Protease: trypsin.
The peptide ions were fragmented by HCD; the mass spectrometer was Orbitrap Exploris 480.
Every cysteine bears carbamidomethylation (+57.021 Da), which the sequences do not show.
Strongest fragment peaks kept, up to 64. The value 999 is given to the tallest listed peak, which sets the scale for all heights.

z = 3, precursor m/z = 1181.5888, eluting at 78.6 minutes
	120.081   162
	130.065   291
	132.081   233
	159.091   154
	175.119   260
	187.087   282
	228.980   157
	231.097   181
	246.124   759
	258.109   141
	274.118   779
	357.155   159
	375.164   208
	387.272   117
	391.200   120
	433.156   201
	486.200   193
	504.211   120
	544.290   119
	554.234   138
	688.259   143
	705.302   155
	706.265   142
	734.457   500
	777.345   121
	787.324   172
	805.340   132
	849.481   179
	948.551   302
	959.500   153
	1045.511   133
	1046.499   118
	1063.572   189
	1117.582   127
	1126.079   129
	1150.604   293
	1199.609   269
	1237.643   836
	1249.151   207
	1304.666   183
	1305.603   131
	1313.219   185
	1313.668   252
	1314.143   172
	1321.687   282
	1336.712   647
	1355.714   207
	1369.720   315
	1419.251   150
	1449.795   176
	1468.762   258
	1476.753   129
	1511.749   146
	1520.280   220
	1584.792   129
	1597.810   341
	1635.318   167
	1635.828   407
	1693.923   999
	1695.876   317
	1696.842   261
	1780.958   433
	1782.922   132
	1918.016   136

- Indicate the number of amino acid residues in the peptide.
  Length: 31 residues.

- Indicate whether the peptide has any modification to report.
  No, there is none to report.

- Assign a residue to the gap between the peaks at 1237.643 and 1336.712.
  Taking the difference yields 99.069, in agreement with valine (V), residue mass 99.068.

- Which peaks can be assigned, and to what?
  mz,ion
175.12,y1
387.27,y3
734.46,y6
849.48,y7
948.55,y8
1063.57,y9
1150.60,y10
1237.64,y11
1336.71,y12
1449.80,y13
1693.92,y15
1780.96,y16
1918.02,y17
959.50,y17++
1126.08,y20++
1199.61,y21++
1249.15,y22++
1369.72,y24++
1419.25,y25++
1476.75,y26++
1520.28,y27++
1584.79,y28++
1635.32,y29++
274.12,b2
375.16,b3
504.21,b4
706.27,b6
805.34,b7
1046.50,b9
1117.58,y20-NH3++
1304.67,y23-NH3++
1511.75,y27-NH3++
357.16,b3-H2O
486.20,b4-H2O
688.26,b6-H2O
787.32,b7-H2O
246.12,a2
777.35,a7
231.10,int TE
433.16,int TESD
120.08,Imm-F
159.09,Imm-W
1635.83,y29++ isotope

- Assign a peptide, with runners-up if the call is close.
  SWTESDVLQVFMTTHSPFIVSSDVDSFIVLR (prob. 99%)

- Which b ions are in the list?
  b2, b3, b4, b6, b7 and b9.

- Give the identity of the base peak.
  The m/z 1693.923 peak is y15, meaning the last 15 residues (PFIVSSDVDSFIVLR), charge 1+.